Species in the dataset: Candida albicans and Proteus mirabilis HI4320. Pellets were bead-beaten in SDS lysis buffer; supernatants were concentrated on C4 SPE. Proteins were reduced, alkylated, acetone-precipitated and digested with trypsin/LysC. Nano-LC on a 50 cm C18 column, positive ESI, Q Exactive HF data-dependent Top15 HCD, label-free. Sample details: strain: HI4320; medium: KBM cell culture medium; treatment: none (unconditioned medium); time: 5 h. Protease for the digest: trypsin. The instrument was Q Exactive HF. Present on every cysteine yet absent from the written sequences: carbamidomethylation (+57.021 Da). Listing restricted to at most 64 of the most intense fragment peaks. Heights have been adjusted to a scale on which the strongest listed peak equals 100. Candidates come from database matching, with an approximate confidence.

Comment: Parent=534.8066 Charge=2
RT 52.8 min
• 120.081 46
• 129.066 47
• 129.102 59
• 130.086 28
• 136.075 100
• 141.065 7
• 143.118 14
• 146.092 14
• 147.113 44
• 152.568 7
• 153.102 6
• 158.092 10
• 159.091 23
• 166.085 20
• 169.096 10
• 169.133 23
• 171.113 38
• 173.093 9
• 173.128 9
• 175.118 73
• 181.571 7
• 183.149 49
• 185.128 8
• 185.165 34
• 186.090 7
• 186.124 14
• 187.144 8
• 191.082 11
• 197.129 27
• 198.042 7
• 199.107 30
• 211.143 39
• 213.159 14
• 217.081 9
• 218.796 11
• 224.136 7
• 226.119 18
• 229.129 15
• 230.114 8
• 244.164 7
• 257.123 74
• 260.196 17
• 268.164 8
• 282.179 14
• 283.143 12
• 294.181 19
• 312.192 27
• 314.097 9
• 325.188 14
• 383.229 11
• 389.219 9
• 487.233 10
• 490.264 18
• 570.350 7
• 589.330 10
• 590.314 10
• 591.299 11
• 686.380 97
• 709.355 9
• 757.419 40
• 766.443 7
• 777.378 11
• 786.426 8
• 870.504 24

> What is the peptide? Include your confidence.
TPLAPVSIDR (secure)

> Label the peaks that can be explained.
- y6, 686.380
- y1, 175.118
- y7, 757.419
- a2, 171.113
- b2, 199.107
- b3, 312.192
- y8, 870.504
- b3-H2O, 294.181
- y4, 490.264
- internal-PLA, 282.179
- b4, 383.229
- y1-NH3, 158.092
- y5, 589.330
- internal-APV, 268.164

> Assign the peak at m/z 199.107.
m/z 199.107 is assigned as b2, that is, the first 2 residues (TP), charge 1+.

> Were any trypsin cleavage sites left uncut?
Count: 0.